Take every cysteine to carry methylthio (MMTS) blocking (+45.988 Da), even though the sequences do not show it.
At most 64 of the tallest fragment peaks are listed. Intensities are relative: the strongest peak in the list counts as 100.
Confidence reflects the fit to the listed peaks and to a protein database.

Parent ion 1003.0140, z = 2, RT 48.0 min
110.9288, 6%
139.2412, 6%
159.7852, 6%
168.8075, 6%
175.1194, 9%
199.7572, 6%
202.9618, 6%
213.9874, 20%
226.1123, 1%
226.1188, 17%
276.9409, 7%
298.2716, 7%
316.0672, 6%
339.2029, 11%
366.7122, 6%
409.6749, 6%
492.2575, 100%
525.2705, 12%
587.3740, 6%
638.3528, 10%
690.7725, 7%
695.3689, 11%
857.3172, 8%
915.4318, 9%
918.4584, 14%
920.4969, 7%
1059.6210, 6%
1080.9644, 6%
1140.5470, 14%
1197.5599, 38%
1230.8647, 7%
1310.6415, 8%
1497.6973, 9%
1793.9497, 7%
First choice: GLPGALGEIGPQGPPGDP(+15.99)GFR
Match confidence: 40%
Lower-ranked matches: none of these (prob. 60%)
Peak labels: 175.1194 -> y(1); 492.2575 -> y(4); 915.4318 -> y(9); 1140.5470 -> y(11); 1197.5599 -> y(12); 1310.6415 -> y(13); 695.3689 -> b(8); 226.1188 -> int. PQ; 339.2029 -> int. LPGA; 525.2705 -> int. PGALGE

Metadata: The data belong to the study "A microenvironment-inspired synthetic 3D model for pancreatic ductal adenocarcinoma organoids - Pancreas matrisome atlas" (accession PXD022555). The analysed material came from Mus musculus. Enzyme: trypsin. Instrument of acquisition: Q Exactive HF-X.